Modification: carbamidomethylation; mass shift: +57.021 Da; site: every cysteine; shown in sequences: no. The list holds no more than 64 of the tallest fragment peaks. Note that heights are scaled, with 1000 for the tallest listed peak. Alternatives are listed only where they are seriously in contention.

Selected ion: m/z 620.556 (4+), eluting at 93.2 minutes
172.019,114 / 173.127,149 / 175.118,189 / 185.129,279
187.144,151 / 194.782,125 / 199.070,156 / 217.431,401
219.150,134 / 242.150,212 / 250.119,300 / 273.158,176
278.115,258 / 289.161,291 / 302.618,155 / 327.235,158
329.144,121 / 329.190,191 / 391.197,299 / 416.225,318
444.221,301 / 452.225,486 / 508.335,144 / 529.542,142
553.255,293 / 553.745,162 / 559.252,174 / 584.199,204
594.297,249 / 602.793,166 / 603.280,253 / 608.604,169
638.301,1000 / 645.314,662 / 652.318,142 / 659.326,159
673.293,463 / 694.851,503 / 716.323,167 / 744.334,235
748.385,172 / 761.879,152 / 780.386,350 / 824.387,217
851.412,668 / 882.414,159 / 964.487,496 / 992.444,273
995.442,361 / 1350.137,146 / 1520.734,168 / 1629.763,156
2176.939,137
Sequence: ALGISPFHEHAEVVFTANDS[Formyl]GPR (confidence 0.85)
Intensity explained: 27% | Observed mass: 2478.195 Da
Peaks accounted for: y1 = 175.118, b2 = 185.129, b3 = 242.150, y3 = 329.190, y4 = 444.221, y5 = 559.252, y22++++ = 602.793, b12++ = 645.314, y6 = 673.293, b13++ = 694.851, y7 = 744.334, y9 = 992.444

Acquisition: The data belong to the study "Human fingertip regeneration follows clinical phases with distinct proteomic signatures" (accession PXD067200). The sample was sourced from Homo sapiens. Recorded for this sample: material: wound fluid; clinical group: fingertip amputation wound; treatment: silicone finger cap. Digestion protease: trypsin. The mass spectrometer was Q Exactive HF.